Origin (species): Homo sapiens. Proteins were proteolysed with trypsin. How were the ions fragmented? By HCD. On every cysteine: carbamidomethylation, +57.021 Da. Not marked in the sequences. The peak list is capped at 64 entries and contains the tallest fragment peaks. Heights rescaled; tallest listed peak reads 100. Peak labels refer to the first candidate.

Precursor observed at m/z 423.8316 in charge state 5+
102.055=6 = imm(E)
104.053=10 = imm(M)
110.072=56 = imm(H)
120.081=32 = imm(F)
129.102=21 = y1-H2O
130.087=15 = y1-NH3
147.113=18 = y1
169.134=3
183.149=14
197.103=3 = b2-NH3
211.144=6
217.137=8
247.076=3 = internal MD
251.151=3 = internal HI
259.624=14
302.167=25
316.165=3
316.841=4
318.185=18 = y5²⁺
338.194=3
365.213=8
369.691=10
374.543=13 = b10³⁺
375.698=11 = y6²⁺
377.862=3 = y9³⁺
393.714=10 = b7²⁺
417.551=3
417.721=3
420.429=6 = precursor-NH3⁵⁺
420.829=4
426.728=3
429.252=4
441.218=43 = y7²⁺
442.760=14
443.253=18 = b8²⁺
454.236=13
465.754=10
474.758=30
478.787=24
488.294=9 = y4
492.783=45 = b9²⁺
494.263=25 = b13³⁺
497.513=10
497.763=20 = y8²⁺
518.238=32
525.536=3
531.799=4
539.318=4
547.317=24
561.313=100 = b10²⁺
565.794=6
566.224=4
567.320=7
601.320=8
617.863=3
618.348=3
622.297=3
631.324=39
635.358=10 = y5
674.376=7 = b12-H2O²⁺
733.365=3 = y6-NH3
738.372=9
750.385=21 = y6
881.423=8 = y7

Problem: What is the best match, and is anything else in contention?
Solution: GRVETSRVVHIMDFQRGK (99%)

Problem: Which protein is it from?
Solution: Matrin-3 (MATR3, P43243), residues 392 to 409.

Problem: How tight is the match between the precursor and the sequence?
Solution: A theoretical m/z of 423.8306 puts the error at +2.3 ppm.

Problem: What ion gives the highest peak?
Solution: The peak at m/z 561.313 is b10²⁺: the first 10 residues (GRVETSRVVH), charge 2+.

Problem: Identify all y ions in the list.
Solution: y1, y4, y5, y6, y7, y8 and y9.